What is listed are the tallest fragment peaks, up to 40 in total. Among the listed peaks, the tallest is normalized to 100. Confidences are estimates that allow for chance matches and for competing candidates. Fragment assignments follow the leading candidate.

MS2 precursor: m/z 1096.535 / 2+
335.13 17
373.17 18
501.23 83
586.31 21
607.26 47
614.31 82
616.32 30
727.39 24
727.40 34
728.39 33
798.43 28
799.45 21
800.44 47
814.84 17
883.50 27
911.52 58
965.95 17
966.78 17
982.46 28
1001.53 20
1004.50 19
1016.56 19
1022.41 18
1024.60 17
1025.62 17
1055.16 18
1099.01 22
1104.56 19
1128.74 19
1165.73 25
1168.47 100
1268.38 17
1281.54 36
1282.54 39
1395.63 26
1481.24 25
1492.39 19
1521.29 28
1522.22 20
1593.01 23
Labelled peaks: {"607.26": "y_5", "1168.47": "y_10", "1281.54": "y_11 +L", "501.23": "b_4", "614.31": "b_5 +I", "727.40": "b_6 +I", "798.43": "b_7 +A", "911.52": "b_8 +I", "1024.60": "b_9 +L", "373.17": "y_3-H2O", "1282.54": "y_11 iso1"}
Match: [Carbamidomethyl]-SLQDIIAILGM[Oxidation]DELSEEDK [about even]
Observed mass: 2191.055 Da

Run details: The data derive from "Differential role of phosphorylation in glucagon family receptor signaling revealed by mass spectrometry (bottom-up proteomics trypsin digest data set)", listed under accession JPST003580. The sample derives from Homo sapiens. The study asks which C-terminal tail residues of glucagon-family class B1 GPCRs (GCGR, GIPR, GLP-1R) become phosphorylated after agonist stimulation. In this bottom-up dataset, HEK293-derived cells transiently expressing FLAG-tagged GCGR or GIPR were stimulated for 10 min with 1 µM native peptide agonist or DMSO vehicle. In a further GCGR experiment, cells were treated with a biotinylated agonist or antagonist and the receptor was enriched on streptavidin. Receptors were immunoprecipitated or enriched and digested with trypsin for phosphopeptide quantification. Experimental condition: strain: FreeStyle 293-F; material: cells; treatment: vehicle (DMSO); time: 10 min. The proteins were cleaved with trypsin.